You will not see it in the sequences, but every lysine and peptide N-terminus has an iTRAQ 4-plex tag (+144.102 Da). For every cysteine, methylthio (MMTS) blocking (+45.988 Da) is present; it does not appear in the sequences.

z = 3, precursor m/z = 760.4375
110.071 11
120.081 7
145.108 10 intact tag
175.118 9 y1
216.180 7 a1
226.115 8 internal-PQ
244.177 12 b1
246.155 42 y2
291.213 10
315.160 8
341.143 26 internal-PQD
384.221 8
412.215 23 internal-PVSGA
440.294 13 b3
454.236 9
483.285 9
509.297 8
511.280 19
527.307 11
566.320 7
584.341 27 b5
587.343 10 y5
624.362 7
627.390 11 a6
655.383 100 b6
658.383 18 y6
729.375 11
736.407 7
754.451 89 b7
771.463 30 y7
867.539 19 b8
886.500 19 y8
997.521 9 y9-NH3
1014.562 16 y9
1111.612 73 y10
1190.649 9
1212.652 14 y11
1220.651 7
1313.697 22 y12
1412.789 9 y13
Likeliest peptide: VPVSGAVIVTTPQDIALLDAR (high)
Formula: C99[13C]3H175N26[15N]O31; Calculated monoisotopic mass: 2278.3018 Da; Mass error: -4.9 ppm; Matched intensity: 81%; Bonds covered: 16 of 20; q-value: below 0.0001; Precursor neutral mass: 2278.291 Da; Residues the ladder does not order: P2-V3, S4-G5, L17-D19

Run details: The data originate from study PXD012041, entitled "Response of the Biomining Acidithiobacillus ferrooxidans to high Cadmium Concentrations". The analysed material came from Acidithiobacillus ferrooxidans ATCC 53993. Sample details: strain: ATCC 53993; material: cells; itraq mix: control (114), adapted to 100 mM CdSO4 (115), 60 min shock in 75 mM CdSO4 (116). The protease here was trypsin. Note that the instrument was TripleTOF 5600.